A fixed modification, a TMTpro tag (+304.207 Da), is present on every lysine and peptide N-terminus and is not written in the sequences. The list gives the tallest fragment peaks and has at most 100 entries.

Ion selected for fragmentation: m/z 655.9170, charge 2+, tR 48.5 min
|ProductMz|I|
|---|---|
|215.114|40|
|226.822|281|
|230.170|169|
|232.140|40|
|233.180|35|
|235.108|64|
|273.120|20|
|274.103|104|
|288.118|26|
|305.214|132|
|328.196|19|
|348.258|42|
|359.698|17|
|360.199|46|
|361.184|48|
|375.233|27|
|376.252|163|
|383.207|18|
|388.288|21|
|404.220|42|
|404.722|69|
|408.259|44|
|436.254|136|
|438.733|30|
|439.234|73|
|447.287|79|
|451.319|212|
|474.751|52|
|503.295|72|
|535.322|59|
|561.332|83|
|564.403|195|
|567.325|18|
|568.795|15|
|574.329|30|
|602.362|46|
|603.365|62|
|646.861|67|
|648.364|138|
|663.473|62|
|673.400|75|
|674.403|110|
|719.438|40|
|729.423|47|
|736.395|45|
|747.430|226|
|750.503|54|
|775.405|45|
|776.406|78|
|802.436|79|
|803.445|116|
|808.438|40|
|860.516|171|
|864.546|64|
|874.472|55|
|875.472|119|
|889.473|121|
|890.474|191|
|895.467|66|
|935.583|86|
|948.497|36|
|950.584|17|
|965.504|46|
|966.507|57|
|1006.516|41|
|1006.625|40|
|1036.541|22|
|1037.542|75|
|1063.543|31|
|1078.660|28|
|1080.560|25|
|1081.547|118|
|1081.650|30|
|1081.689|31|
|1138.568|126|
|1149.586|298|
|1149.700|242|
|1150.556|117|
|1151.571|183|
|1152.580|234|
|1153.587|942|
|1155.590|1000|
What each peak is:
| m/z | ion |
|---|---|
| 451.319 | y1 +K |
| 564.403 | y2 +I |
| 663.473 | y3 +V |
| 750.503 | y4 +S |
| 864.546 | y5 +N |
| 935.583 | y6 +A |
| 376.252 | b1 +A |
| 447.287 | b2 +A |
| 561.332 | b3 +N |
| 648.364 | b4 +S |
| 747.430 | b5 +V |
| 860.516 | b6 +I |
| 729.423 | b5-18 |
| 348.258 | a1 |
| 719.438 | a5 |
| 305.214 | cleaved tag |
Call: AANSVIK (prob. 0.99)
Modified residues: only the fixed ones
Elemental formula: C46[13C]14H105N11[15N]4O16
Error: -1.6 ppm
Intensity explained: 21%
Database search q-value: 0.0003
Organism: Bdellovibrio bacteriovorus
Neutral mass: 1309.819 Da
Likely interfering peptide: MVSNASALGR/2 at m/z 655.36, with y2 232.140, y5 503.295, b2 535.322, y6 574.329, b4 736.395, y8 775.405, y9 874.472, b7 965.504

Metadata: Derived from Bdellovibrio bacteriovorus HD100. Cleavage enzyme: trypsin. The instrument was Orbitrap Fusion Lumos.